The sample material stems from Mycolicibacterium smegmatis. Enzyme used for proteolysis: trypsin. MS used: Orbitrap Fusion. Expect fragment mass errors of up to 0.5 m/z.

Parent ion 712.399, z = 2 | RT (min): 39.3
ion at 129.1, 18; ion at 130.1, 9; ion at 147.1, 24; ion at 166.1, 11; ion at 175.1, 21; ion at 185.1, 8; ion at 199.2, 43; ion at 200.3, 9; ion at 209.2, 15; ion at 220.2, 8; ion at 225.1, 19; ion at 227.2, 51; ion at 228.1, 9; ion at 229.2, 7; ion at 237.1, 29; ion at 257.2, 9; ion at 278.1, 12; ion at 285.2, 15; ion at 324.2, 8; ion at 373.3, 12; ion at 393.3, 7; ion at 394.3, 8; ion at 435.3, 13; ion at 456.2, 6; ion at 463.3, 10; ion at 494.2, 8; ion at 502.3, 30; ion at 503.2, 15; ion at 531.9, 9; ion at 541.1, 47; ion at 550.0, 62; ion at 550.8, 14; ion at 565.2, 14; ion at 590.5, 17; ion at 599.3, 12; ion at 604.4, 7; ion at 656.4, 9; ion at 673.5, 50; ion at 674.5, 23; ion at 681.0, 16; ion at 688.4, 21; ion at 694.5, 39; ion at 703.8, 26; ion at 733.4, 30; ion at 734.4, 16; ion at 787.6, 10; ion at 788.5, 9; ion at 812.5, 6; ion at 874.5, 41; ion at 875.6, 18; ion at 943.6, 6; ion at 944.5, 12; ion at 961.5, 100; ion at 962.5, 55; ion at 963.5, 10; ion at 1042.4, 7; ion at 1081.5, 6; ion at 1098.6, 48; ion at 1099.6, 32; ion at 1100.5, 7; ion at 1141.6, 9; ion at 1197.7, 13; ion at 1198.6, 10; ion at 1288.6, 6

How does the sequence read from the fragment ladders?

The neutral mass is 1422.783 Da for the 2+ precursor at m/z 712.399.

The y series goes from the C-terminus, and its starting value is water plus a proton (19.018):
y1 175.1: +156.1 = R
y3 373.3: +198.2 = a gap consistent with P + T, or V + V
y4 502.3: +129.0 = E
y ion 688.4: +186.1 = a gap consistent with W, or A + D, or E + G, or S + V
y ion 874.5: +186.1 = a gap consistent with W, or A + D, or E + G, or S + V
y ion 961.5: +87.0 = S
y ion 1098.6: +137.1 = H
y ion 1197.7: +99.1 = V
MH+ - last y ion: 226.1 = a gap consistent with E + P, or L/I + L/I

b-ion ladder, read starting at the N-terminus, from a single proton (1.007):
b2 227.2: +226.2 = a gap consistent with E + P, or L/I + L/I
b4 463.3: +236.1 = a gap consistent with H + V

Combined: [226.2]VHS[186.1][186.1]E[198.2]R. These steps give only the mass of each gap.

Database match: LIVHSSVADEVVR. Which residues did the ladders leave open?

226.2 = LI (calculated 226.168)
186.1 = SV (calculated 186.100)
186.1 = AD (calculated 186.064)
198.2 = VV (calculated 198.137)
The whole peptide comes to 1422.783 Da, against 1422.783 measured.

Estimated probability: 0.99
Ions assigned:
y1	175.1
a2	199.2
b2-H2O	209.2
b2	227.2
y2-NH3	257.2
y3	373.3
y7 2+	394.3
a4	435.3
b4	463.3
y4	502.3
y10 2+	550.0
y11-H2O 2+	590.5
y5-H2O or y11 2+	599.3
y6	688.4
y8	874.5
y8 isotope	875.6
y9-H2O	943.6
y9-NH3	944.5
y9	961.5
y9 isotope	962.5
y10-NH3	1081.5
y10	1098.6
y10 isotope	1099.6
y11	1197.7
y11 isotope	1198.6